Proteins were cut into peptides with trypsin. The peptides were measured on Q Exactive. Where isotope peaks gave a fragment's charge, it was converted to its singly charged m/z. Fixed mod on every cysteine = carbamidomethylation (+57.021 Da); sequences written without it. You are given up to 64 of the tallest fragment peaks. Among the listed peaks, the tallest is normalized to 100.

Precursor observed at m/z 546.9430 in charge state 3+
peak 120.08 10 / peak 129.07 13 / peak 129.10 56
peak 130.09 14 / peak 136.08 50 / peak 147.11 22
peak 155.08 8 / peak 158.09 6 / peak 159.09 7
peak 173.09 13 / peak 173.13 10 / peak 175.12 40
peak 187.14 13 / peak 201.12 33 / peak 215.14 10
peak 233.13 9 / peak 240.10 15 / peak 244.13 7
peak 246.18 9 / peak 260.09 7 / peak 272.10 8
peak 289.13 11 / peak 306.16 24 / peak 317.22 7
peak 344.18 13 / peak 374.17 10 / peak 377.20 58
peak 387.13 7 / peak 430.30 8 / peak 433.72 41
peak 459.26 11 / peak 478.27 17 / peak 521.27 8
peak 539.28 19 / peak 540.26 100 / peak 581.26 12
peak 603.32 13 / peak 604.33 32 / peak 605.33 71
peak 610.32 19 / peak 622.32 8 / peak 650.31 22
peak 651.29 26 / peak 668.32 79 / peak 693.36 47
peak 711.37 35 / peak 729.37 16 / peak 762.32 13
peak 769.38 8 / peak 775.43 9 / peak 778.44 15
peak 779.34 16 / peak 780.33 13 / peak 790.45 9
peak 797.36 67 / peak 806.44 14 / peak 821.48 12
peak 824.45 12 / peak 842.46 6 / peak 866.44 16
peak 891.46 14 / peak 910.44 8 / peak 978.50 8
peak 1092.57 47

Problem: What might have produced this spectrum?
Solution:
1) EADKIATIEQYAMR: very high, 99%

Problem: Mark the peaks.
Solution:
136.08	imm Y
158.09	y1-NH3
173.09	a2
175.12	y1
187.14	int TI-CO
215.14	int TI
244.13	int DK
289.13	y2-NH3
306.16	y2
377.20	y3
539.28	b5-H2O
540.26	y4
610.32	b6-H2O
651.29	y5-NH3
668.32	y5
711.37	b7-H2O
729.37	b7
779.34	y6-H2O
780.33	y6-NH3
797.36	y6
824.45	b8-H2O
842.46	b8
910.44	y7

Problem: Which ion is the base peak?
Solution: mz=540.26; ion=y4; description=the last 4 residues (YAMR), charge 1+

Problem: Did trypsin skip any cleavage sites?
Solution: 1; cleavage was missed after K4.

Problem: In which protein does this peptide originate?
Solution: T-complex protein 1 subunit epsilon (NEMVEDRAFT_v1g151104, A7T9B6), residues 415 to 428.

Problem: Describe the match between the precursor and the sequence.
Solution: We calculate m/z 546.9434, so the error is -0.7 ppm.